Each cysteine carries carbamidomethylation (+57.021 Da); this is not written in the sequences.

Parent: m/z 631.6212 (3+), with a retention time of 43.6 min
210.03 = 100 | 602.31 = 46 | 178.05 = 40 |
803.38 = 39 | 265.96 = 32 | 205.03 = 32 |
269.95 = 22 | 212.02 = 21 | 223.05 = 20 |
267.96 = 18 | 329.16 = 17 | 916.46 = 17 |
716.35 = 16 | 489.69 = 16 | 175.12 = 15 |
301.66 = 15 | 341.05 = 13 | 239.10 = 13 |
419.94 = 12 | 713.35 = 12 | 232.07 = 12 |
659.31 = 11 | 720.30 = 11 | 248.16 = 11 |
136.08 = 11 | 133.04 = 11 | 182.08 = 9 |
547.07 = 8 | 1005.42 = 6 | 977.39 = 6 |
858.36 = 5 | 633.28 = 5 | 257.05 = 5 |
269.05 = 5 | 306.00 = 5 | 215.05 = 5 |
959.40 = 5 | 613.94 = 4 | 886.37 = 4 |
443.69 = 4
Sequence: ACDKSTGPCISNPCGLR
How sure: 90%
Molecular formula: C74H125N25O27S3 | Calculated monoisotopic mass: 1891.8339 Da | Error: +4.2 ppm | Matched intensity: 28% | Backbone bonds with an ion: 7 of 16 | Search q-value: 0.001 | Protein: Keratin, type I cuticular Ha3-I (KRT33A, O76009) | Location: 377-393 | Neutral mass: 1891.842 Da
Matched peaks: 133.04 (imm(C(cam))), 175.12 (y1), 232.07 (b2), 301.66 (y5 2+), 602.31 (y5), 716.35 (y6), 720.30 (b7), 803.38 (y7), 916.46 (y8)

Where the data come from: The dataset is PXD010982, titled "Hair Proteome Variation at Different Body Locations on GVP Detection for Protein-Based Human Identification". The sample comes from Homo sapiens. Experimental condition: material: hair. The protein sample was treated with trypsin for digestion. Instrument: Q Exactive; fragmentation: HCD.